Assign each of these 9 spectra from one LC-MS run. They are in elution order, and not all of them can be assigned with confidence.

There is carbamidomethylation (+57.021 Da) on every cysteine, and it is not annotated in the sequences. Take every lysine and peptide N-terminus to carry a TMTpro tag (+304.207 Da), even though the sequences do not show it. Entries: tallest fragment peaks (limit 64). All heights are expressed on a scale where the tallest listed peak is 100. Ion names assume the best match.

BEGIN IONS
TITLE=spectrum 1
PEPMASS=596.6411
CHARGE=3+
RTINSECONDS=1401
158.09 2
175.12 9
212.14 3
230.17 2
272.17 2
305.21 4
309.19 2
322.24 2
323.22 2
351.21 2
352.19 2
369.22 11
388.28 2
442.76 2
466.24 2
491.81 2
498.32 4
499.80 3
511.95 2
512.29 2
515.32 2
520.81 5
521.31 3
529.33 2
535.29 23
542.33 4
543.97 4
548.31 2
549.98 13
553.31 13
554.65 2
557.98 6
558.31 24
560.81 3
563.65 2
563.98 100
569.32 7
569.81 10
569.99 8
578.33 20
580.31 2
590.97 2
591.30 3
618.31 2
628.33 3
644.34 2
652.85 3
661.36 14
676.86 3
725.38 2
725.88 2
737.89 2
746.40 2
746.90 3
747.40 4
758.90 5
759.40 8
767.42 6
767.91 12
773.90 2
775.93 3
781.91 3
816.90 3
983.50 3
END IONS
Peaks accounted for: 175.12 = y1, 272.17 = y2, 369.22 = y3, 442.76 = b6(2+), 520.81 = b7(2+), 578.33 = b8(2+), 158.09 = y1-17, 351.21 = y3-18, 352.19 = y3-17, 535.29 = y5-98, 515.32 = b2-17, 569.32 = b8-18(2+), 569.81 = b8-17(2+), 661.36 = b10-98(2+), 563.98 = parent-98(3+), 590.97 = parent-17(3+), 305.21 = tag ion, 591.30 = parent-17(3+) M+1
Sequences that fit:
- ARPAPSRDPS(+79.97)PPR (good)

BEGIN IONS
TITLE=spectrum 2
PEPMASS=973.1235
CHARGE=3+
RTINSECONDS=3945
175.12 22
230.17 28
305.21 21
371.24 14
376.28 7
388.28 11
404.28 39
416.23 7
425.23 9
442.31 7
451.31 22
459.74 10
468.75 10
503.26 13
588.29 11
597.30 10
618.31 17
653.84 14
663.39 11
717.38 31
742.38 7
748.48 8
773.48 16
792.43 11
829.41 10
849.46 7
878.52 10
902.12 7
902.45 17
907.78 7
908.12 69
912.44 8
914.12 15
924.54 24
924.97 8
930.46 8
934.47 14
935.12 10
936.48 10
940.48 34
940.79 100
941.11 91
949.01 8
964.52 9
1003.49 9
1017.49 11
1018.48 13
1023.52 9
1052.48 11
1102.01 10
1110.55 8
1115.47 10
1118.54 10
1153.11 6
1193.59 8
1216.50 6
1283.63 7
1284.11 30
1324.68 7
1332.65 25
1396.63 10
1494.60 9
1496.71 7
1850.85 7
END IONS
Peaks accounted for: 175.12 = y1, 371.24 = y3, 1115.47 = y11, 1216.50 = y12, 1494.60 = y14, 404.28 = b1, 663.39 = b4, 792.43 = b5, 849.46 = b6, 936.48 = b7, 1023.52 = b8, 1110.55 = b9, 1324.68 = b11, 742.38 = y8-98, 829.41 = y9-98, 930.46 = y10-98, 1017.49 = y11-98, 1118.54 = y12-98, 1396.63 = y14-98, 1193.59 = b10-18, 376.28 = a1, 305.21 = tag ion, 1018.48 = y11-98 M+1
Sequences that fit:
- VTGTEGSSSTLVDYTSTSSTGGS(+79.97)PVR (fair)
- VTGTEGSSSTLVDYTSTSS(+79.97)TGGSPVR (speculative)
- VTGTEGSSSTLVDYTSTSST(+79.97)GGSPVR (speculative)

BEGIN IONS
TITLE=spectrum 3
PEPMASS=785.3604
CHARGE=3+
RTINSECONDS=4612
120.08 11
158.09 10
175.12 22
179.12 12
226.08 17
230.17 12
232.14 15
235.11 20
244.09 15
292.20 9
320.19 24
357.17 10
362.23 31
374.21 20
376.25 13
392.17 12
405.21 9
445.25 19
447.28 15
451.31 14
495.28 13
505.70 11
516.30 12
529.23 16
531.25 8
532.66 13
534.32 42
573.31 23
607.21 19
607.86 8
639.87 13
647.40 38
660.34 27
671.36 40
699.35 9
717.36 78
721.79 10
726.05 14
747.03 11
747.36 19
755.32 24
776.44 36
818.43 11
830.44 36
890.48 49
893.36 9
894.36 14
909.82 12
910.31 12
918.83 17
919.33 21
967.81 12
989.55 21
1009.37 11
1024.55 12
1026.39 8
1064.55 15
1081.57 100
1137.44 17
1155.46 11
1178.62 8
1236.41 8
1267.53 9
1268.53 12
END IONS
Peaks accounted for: 175.12 = y1, 232.14 = y2, 392.17 = y3, 529.23 = y4, 755.32 = y6, 376.25 = b1, 447.28 = b2, 534.32 = b3, 647.40 = b4, 776.44 = b5, 890.48 = b6, 989.55 = b7, 158.09 = y1-17, 1026.39 = y9-98, 1267.53 = y11-98, 357.17 = internal IEN, 1268.53 = y11-98 M+1
Sequences that fit:
- AASIENVLQDSS(+79.97)PEHCGR (fair)
- AASIENVLQDS(+79.97)SPEHCGR (speculative)

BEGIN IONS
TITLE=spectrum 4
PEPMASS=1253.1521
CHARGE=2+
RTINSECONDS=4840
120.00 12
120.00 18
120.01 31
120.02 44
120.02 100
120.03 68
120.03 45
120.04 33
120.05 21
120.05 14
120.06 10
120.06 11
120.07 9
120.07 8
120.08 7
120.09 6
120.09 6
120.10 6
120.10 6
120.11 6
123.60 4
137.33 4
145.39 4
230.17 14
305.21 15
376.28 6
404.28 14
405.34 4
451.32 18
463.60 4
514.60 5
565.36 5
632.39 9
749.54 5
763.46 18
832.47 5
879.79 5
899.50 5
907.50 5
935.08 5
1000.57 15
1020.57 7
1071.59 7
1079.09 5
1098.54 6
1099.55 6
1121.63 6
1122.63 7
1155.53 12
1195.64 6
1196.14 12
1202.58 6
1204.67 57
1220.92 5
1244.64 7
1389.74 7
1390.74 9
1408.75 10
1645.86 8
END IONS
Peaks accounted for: 451.32 = y1, 565.36 = y2, 763.46 = y4, 1098.54 = y7, 404.28 = b1, 632.39 = b3, 907.50 = b6, 1020.57 = b7, 1121.63 = b8, 832.47 = y5-98, 1000.57 = y7-98, 1389.74 = b11-18, 376.28 = a1, 305.21 = tag ion, 1099.55 = y7 M+1, 1122.63 = b8 M+1, 1390.74 = b11-18 M+1
Sequences that fit:
- VLDTSSLTQSAPAS(+79.97)PTNK (firm)

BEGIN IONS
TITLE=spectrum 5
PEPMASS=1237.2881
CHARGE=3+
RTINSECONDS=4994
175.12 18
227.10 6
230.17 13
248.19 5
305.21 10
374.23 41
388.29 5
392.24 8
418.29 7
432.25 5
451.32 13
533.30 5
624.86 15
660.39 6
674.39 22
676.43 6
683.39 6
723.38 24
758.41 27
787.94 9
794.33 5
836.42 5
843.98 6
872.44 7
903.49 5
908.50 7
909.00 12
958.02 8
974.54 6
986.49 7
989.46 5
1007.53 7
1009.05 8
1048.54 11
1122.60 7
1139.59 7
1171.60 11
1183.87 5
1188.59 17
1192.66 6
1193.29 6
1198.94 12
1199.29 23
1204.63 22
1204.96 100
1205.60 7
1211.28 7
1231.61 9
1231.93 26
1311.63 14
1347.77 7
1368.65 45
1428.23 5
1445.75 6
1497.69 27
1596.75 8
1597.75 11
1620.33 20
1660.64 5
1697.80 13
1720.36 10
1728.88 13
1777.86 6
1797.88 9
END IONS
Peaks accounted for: 175.12 = y1, 432.25 = y4, 533.30 = y5, 758.41 = y7, 872.44 = y8, 986.49 = y9, 1311.63 = y12, 1368.65 = y13, 1497.69 = y14, 1596.75 = y15, 1697.80 = y16, 1445.75 = b8, 723.38 = b8(2+), 836.42 = b10(2+), 1171.60 = b16(2+), 624.86 = b7-98(2+), 1347.77 = b8-98, 674.39 = b8-98(2+), 843.98 = b11-98(2+), 908.50 = b12-98(2+), 958.02 = b13-98(2+), 1048.54 = b14-18(2+), 1122.60 = b16-98(2+), 1204.63 = parent-98(3+), 1231.61 = parent-17(3+), 227.10 = internal PE, 305.21 = tag ion, 909.00 = b12-98(2+) M+1, 1231.93 = parent-17(3+) M+1, 1597.75 = y15 M+1
Sequences that fit:
- S(+79.97)PGSNSKVPEIEVTVEGPNNNNPQTSAVR (tentative)
- SPGS(+79.97)NSKVPEIEVTVEGPNNNNPQTSAVR (speculative)
- SPGSNS(+79.97)KVPEIEVTVEGPNNNNPQTSAVR (speculative)

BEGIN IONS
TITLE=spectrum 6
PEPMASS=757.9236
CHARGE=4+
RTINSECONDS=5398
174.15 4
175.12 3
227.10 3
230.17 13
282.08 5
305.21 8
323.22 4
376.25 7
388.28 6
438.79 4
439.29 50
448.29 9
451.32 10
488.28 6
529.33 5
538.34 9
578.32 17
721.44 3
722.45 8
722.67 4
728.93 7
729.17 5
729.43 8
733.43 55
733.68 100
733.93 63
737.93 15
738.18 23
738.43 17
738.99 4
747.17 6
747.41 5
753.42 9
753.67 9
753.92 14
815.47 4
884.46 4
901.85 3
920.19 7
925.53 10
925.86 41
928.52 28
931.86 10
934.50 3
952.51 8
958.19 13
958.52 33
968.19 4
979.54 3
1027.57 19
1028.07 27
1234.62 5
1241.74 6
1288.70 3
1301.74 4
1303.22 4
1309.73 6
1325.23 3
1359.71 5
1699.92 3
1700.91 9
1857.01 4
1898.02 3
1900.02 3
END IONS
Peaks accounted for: 451.32 = y1, 1241.74 = y8, 815.47 = y12(2+), 928.52 = y14(2+), 1027.57 = y16(2+), 376.25 = b1, 488.28 = b3(2+), 958.52 = b3-17, 439.29 = b3-98(2+), 538.34 = b5-98(2+), 578.32 = b5-18(2+), 733.43 = parent-98(4+), 753.42 = parent-18(4+), 753.67 = parent-17(4+), 305.21 = tag ion, 733.68 = parent-98(4+) M+1, 733.93 = parent-98(4+) M+2, 753.92 = parent-17(4+) M+1, 1028.07 = y16(2+) M+1
Sequences that fit:
- AKS(+79.97)PTPESSTIASYVTLRK (good)

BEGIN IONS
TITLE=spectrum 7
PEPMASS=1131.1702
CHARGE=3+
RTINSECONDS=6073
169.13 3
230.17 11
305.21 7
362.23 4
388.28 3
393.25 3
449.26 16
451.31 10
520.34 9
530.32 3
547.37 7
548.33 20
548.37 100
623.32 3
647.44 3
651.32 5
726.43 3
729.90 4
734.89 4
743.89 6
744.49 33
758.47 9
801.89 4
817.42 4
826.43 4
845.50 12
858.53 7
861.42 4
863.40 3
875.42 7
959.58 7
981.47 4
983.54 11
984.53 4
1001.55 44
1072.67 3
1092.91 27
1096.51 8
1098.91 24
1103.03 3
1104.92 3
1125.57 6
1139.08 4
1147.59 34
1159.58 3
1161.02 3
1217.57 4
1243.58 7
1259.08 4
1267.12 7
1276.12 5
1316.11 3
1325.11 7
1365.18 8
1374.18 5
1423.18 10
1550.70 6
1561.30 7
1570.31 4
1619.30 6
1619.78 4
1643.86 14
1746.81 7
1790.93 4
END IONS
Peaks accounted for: 451.31 = y1, 726.43 = y3, 984.53 = y5, 1096.51 = b7, 1243.58 = b8, 305.21 = tag ion
Sequences that fit:
- TTQSMQDFPVVDS(+79.97)EEEAEEEFQK (tentative)

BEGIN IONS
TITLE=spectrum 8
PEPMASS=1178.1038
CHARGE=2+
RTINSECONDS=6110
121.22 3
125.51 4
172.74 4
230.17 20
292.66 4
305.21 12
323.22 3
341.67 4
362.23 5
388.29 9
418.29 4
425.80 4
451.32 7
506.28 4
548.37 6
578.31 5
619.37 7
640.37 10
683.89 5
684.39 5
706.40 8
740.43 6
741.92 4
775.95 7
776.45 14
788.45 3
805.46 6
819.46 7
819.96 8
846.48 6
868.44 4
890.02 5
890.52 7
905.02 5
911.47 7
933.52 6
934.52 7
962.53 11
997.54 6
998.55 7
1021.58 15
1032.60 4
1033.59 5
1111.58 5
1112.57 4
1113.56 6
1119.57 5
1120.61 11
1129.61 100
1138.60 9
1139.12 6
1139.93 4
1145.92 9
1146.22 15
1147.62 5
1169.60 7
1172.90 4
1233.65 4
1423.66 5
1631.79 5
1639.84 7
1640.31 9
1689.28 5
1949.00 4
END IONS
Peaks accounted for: 362.23 = b1, 506.28 = b3, 619.37 = b4, 706.40 = b5, 805.46 = b6, 933.52 = b7, 1032.60 = b8, 1233.65 = b10, 890.02 = b12(2+), 911.47 = y5-98, 1111.58 = y7-98, 1631.79 = y11-18, 1129.61 = b9-17, 1169.60 = parent-17(2+), 305.21 = tag ion, 890.52 = b12(2+) M+1, 934.52 = b7 M+1
Sequences that fit:
- GGSISVQVNSIKFDS(+79.97)E (firm)

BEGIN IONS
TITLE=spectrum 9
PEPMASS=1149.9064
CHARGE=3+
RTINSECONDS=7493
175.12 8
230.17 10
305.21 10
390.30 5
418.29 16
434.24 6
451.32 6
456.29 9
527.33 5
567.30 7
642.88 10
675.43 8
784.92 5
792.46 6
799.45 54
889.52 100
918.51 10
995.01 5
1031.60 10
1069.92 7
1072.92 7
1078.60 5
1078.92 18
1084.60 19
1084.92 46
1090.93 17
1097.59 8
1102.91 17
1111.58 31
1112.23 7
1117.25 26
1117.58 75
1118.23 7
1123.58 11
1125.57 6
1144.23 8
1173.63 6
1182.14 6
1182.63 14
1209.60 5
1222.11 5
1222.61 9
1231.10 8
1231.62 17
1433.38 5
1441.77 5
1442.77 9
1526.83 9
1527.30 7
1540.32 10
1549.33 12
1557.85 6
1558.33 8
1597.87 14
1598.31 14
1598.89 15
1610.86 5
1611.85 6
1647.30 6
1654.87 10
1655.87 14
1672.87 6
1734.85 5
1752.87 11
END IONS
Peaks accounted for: 175.12 = y1, 456.29 = y4, 527.33 = y5, 792.46 = y8, 889.52 = y9, 1752.87 = y17, 418.29 = b1, 675.43 = b4, 918.51 = b6, 1031.60 = b7, 642.88 = b9(2+), 1173.63 = y12-98, 1654.87 = y17-98, 1734.85 = y17-18, 799.45 = b12-98(2+), 1231.10 = b20-98(2+), 390.30 = a1, 1117.25 = parent-98(3+), 1144.23 = parent-17(3+), 434.24 = internal PPPAA, 305.21 = tag ion, 1117.58 = parent-98(3+) M+1, 1655.87 = y17-98 M+1
Sequences that fit:
- LSGINEIPRPFS(+79.97)PPVTSNTS(+79.97)PPPAAPLAR (good)

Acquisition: Species in the dataset: Homo sapiens and Bos taurus. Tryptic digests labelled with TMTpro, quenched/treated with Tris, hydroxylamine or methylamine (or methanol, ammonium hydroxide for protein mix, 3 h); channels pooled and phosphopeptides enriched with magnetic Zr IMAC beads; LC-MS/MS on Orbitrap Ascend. Recorded for this sample: strain: Expi293; material: cell line tryptic peptides; treatment: pooled quench conditions; extract: phosphopeptide enriched (Zr IMAC); pooled channels: Tris, hydroxylamine, methylamine quench. The digest was prepared with trypsin. Precursors were fragmented using HCD; instrument: Orbitrap Ascend.